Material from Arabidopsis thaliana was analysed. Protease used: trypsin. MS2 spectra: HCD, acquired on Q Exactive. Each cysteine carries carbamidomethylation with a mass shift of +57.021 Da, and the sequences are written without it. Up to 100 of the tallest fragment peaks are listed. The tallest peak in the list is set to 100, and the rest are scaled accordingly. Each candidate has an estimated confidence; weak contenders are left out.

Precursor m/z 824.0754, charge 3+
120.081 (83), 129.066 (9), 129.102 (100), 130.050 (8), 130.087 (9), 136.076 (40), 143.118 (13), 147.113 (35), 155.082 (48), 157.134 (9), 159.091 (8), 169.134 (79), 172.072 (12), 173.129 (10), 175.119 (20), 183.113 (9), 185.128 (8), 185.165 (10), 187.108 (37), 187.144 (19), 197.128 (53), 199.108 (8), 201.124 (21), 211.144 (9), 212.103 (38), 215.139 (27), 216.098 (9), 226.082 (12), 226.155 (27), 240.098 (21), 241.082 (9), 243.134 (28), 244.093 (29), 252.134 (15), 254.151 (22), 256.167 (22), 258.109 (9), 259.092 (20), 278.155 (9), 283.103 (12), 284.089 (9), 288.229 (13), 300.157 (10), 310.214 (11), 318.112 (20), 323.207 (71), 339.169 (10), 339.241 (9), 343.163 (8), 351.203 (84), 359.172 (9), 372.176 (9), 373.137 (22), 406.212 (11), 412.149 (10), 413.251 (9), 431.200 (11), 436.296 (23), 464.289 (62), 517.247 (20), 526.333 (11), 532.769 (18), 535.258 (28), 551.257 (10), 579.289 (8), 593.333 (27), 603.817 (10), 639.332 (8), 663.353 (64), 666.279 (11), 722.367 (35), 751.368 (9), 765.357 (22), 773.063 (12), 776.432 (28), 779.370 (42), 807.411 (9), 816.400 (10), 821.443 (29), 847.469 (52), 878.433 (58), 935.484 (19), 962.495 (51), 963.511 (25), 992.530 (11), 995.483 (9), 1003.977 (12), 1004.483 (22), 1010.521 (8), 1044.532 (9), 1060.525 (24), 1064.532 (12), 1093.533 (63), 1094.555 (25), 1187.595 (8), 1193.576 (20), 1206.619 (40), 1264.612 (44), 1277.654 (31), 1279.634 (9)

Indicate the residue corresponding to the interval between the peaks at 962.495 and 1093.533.
A gap of 131.038 fits methionine (M), residue mass 131.040.

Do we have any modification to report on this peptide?
No.

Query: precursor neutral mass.
2469.204 Da; that is (m/z − 1.00728) times 3.

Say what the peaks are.
147.113 (y1 +K), 278.155 (y2 +M), 406.212 (y3 +Q), 535.258 (y4 +E), 663.353 (y5 +K), 776.432 (y6 +I), 847.469 (y7 +A), 962.495 (y8 +D), 1093.533 (y9 +M), 1206.619 (y10 +L), 603.817 (y10 2+), 1277.654 (y11 +A), 639.332 (y11 2+), 1003.977 (y17 2+), 1060.525 (y18 2+ +I), 155.082 (b2 +PG), 252.134 (b3 +P), 351.203 (b4 +V), 464.289 (b5 +I), 593.333 (b6 +E), 722.367 (b7 +E), 821.443 (b8 +V), 935.484 (b9 +N), 1064.532 (b10 +E), 1193.576 (b11 +E), 1264.612 (b12 +A), 129.102 (y1-H2O), 130.087 (y1-NH3), 517.247 (y4-H2O), 816.400 (y14-H2O 2+), 323.207 (a4), 436.296 (a5), 254.151 (internal GPV), 300.157 (internal DAI), 310.214 (internal PVI), 318.112 (internal MDA), 343.163 (internal EVN), 372.176 (internal IEE), 373.137 (internal NEE), 431.200 (internal ALMD), 1004.483 (y17 2+ 13C)

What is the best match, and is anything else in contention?
PGPVIEEVNEEALMDAIKEQMK
Match probability: 0.99

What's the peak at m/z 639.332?
m/z 639.332 is labelled y11 2+, which refers to the last 11 residues (ALMDAIKEQMK), charge 2+.

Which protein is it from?
Nascent polypeptide-associated complex subunit alpha-like protein 4 (At4g10480, Q9SZY1), residues 2 to 23.

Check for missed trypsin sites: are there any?
1, on the C-terminal side of K18.